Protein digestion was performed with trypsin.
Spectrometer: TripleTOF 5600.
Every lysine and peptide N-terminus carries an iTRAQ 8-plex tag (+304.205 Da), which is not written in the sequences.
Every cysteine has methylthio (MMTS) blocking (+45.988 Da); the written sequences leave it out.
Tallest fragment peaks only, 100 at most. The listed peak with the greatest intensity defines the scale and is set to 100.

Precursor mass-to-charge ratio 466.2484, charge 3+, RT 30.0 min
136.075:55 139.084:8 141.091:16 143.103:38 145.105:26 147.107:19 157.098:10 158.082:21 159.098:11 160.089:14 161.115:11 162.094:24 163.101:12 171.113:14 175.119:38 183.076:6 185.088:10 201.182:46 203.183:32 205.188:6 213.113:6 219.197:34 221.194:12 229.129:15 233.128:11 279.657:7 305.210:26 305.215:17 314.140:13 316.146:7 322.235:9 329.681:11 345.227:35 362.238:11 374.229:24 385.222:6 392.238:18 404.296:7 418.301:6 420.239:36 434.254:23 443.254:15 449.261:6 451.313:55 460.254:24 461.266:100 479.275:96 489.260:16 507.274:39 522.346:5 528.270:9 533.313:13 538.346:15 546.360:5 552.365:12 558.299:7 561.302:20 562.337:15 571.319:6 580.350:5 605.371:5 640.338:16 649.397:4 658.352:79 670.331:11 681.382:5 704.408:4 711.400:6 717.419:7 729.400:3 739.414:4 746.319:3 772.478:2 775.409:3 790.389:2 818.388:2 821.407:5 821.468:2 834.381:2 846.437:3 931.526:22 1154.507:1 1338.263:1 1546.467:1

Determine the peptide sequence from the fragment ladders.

The precursor sits at m/z 466.2484 with charge 3+, so the neutral mass is 1395.723 Da.

y series (read from the C-terminus; start 19.018, water plus a proton):
y1 175.119: +156.101 = R
y3 345.227: +170.108 = a gap that could be A + V, or G + L/I
y4 460.254: +115.027 = D
y5 561.302: +101.048 = T
y6 658.352: +97.050 = P
y7 821.407: +163.055 = Y
From the last y ion to the whole peptide (MH+): 575.32 = a gap that could be D + R, after taking off the terminal +304.21

b series from the N-terminal end, starting value H+ (1.007):
b1 392.238: +391.231 = S with the terminal +304.21
b2 479.275: +87.037 = S

The complement of y 821.407 lies 97.06 from b 479.275: P

These singly charged ions give only part of the sequence: SSPYPTD[gap 170.108]R.

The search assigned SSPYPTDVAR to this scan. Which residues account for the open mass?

The gap of 170.108 is VA, calculated 170.106.
Peptide mass: 1395.730 Da (calculated).

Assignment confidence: 0.99
Assigned peaks:
175.119: y1
345.227: y3
460.254: y4
561.302: y5
658.352: y6
329.681: y6++
821.407: y7
392.238: b1
479.275: b2
229.129: y2-NH3
640.338: y6-H2O
461.266: b2-H2O
136.075: imm Y
305.215: intact tag